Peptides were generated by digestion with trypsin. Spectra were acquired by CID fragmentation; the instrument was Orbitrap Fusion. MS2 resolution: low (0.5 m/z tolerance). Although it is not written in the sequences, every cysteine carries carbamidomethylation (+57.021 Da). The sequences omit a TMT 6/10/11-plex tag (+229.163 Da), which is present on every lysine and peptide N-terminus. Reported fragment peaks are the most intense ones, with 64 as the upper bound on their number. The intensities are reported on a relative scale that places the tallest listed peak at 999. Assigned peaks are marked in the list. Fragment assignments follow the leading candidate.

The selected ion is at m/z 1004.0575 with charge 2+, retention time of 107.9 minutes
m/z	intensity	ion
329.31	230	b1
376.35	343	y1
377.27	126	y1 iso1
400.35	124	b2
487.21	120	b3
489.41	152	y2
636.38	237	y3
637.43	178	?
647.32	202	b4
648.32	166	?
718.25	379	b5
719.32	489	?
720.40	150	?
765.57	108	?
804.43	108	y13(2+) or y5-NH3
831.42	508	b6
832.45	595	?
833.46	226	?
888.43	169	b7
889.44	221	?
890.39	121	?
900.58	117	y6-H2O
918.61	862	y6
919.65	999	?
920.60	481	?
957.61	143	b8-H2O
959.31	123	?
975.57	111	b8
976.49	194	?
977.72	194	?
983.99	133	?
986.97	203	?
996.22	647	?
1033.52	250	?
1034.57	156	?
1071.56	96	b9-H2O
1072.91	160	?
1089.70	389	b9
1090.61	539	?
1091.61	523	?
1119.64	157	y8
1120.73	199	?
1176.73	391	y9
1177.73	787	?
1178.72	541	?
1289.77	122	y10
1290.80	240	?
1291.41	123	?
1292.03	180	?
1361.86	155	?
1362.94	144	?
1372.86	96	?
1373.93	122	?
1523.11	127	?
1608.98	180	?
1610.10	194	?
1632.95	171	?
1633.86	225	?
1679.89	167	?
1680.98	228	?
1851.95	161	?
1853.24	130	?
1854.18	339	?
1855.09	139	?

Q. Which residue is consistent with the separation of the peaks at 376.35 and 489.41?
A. The residue mass of leucine or isoleucine (L/I) is 113.08, which matches the gap of 113.06.

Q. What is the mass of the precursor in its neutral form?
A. The calculation (m/z − 1.00728) × 2 returns 2006.100 Da.

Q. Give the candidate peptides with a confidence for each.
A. VASCAIGSNPGQFLK
Est. probability: 0.99
Could also be: none

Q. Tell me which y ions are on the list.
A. y1, y2, y3, y6, y8, y9 and y10.

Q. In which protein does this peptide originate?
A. pyruvate dehydrogenase (NADP(+)) (B0F472), residues 1045 to 1059; number of other genes with the same peptide: 1.

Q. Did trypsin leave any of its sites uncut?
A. There are none.